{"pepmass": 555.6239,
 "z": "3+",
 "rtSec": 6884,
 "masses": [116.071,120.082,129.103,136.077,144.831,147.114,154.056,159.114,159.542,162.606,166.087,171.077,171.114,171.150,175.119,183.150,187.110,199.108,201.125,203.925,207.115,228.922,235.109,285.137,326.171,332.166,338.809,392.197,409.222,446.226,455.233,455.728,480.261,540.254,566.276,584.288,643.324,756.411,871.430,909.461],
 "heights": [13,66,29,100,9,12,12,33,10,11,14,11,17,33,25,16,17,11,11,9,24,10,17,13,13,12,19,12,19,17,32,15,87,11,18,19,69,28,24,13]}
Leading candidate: PTFHTPLDLYAYAR (prob. 99%)
PTMs: none; Molecular formula: C79H113N19O21; Calculated monoisotopic mass: 1663.8358 Da; Mass error: +8.4 ppm; Matched intensity: 67%; Bonds covered: 8 of 13; Protein match: Galectin-3-binding protein (Lgals3bp, Q07797); Protein positions: 255-268; Species: Mus musculus; Specificity: one end was not made by the enzyme
Identified fragments:
| m/z | ion |
|---|---|
| 120.08 | imm. F |
| 136.08 | imm. Y |
| 171.11 | a2 |
| 175.12 | y1 |
| 199.11 | b2 |
| 207.12 | internal YA-CO |
| 235.11 | internal YA |
| 285.14 | internal FH |
| 332.17 | b6-H2O^2+ |
| 392.20 | y3-NH3 |
| 409.22 | y3 |
| 446.23 | b8-H2O^2+ |
| 455.23 | b8^2+ |
| 480.26 | y4 |
| 566.28 | b5-H2O |
| 584.29 | b5 |
| 643.32 | y5 |
| 756.41 | y6 |
| 871.43 | y7 |
| 909.46 | b8 |

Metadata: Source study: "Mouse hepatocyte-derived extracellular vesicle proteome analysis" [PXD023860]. organism=Mus musculus. Recorded for this sample: strain: AML12; material: extracellular vesicles from hepatocyte conditioned medium; genotype: wild type; medium: serum-free medium; time: 48 h conditioning; extract: ultracentrifugation EV pellet. The digestion used trypsin. Mass spectrometer used: Q Exactive.